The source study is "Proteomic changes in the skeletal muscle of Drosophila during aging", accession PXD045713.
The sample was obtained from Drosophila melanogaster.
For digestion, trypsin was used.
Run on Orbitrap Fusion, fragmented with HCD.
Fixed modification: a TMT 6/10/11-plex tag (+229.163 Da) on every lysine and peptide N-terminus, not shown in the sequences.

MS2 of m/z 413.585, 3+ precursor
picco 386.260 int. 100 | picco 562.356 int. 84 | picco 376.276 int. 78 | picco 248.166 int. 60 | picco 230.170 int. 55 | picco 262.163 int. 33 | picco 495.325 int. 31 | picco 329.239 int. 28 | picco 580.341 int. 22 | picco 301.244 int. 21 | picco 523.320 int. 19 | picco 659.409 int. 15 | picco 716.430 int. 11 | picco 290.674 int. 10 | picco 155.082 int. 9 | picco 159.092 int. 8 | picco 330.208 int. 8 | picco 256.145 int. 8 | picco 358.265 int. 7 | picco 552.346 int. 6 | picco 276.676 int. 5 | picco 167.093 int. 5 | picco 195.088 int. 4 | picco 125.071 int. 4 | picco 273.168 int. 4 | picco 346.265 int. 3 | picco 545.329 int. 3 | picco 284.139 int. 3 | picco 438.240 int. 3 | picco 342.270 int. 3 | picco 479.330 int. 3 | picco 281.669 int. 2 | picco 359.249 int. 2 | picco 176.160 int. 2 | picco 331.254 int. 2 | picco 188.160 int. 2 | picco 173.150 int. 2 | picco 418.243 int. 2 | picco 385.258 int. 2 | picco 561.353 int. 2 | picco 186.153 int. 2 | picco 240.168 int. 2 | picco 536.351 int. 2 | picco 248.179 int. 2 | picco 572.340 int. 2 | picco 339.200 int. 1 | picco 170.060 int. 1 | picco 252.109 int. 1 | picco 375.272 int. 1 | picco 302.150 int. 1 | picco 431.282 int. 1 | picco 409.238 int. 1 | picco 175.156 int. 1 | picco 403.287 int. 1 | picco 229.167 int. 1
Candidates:
  VGHGPWK (0.99)
PTMs: only the fixed ones
Molecular formula: C53[13C]8H93N13[15N]2O12
Matched intensity: 84%
Observed mass: 1237.733 Da
Residues whose order the peaks leave open: none
Marked peaks:
155.082	internal GP
159.092	imm W
167.093	internal GH-CO
195.088	internal GH
230.170	tag ion
252.109	internal GHG
256.145	internal PW-CO
262.163	b3(2+)
273.168	y2-NH3(2+)
281.669	b4-H2O(2+)
284.139	internal PW
290.674	b4(2+)
301.244	a1
329.239	b1
330.208	y3(2+)
339.200	b5(2+)
358.265	a2
359.249	y1-NH3
376.276	y1
386.260	b2
495.325	a3
523.320	b3
545.329	y2-NH3
552.346	a4
562.356	y2
580.341	b4
659.409	y3
716.430	y4